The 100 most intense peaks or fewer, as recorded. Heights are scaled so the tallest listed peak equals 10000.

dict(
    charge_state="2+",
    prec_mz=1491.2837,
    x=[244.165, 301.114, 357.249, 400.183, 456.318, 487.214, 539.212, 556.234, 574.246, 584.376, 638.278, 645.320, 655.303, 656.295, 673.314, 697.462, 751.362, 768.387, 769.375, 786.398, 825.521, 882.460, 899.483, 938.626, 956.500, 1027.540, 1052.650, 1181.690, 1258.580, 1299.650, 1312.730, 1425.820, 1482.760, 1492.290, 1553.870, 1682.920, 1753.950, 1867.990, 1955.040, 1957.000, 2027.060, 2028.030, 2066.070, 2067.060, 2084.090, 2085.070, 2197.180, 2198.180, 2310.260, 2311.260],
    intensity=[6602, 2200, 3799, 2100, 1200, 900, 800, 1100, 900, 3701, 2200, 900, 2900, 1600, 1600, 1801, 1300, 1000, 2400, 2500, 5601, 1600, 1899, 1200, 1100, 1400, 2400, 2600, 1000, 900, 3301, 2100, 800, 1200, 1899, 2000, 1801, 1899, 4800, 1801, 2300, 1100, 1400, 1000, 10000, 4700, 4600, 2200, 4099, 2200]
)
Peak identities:
mz,ion
244.165,y2 +PK
357.249,y3 +L
456.318,y4 +V
584.376,y5 +Q
697.462,y6 +I
825.521,y8 +GA
1052.650,y10 +NI
1181.690,y11 +E
1312.730,y12 +M
1425.820,y13 +L
1553.870,y14 +Q
1682.920,y15 +E
1753.950,y16 +A
1867.990,y17 +N
1955.040,y18 +S
301.114,b3 +NEG
400.183,b4 +V
487.214,b5 +S
574.246,b6 +S
673.314,b7 +V
786.398,b8 +L
899.483,b9 +L
956.500,b10 +G
1027.540,b11 +A
1299.650,b14 +SNA
2066.070,y20-NH3
556.234,b6-H2O
655.303,b7-H2O
768.387,b8-H2O
769.375,b8-NH3
882.460,b9-NH3
645.320,a7
1482.760,precursor-NH3^2
2067.060,y20-NH3 isotope
Assignment: NEGVSSVLLGASNAEQLMENIGAIQVLPK
Match confidence: secure, 99%
Also possible: none close
Elemental formula: C128H217N35O44S | Error: -0.4 ppm | Cleavages seen: 23 of 28 | Organism: Mus musculus | Observed mass: 2980.553 Da

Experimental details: organism=Mus musculus. Conditions of this sample: material: brain. The digestion used trypsin. Source instrument: Q Exactive.